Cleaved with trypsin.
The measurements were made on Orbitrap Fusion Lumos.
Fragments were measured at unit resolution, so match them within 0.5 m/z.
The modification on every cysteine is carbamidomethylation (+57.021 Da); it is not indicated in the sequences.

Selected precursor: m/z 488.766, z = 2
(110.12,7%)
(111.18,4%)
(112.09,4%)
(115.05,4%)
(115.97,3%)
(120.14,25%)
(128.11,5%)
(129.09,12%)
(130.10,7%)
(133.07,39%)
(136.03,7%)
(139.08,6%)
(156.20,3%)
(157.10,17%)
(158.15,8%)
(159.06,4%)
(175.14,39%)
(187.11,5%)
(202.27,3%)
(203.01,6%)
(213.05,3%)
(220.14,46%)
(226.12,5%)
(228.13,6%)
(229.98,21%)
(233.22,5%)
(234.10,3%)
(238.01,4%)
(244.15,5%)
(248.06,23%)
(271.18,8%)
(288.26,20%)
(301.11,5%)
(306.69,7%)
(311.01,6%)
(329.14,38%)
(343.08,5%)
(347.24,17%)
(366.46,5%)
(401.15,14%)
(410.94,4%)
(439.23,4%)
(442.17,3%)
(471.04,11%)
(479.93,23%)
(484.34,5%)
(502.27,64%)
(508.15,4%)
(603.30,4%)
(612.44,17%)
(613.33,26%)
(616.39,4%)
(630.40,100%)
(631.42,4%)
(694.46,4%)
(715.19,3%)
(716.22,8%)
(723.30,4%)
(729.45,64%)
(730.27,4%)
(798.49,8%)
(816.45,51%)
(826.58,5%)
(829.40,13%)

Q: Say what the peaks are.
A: 175.14: y1 | 288.26: y2 | 401.15: y3 | 502.27: y4 | 630.40: y5 | 729.45: y6 | 816.45: y7 | 248.06: b2 | 347.24: b3 | 157.10: y1-H2O | 271.18: y2-NH3 | 484.34: y4-H2O | 612.44: y5-H2O | 613.33: y5-NH3 | 798.49: y7-H2O | 229.98: b2-H2O | 329.14: b3-H2O | 133.07: a1 | 220.14: a2 | 479.93: precursor-H2O²⁺ | 631.42: y5 13C | 730.27: y6 13C

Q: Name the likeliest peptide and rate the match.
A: CSVQTLLR
Est. probability: 99%

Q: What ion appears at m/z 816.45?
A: Identity of m/z 816.45: y7 - the last 7 residues (SVQTLLR), charge 1+.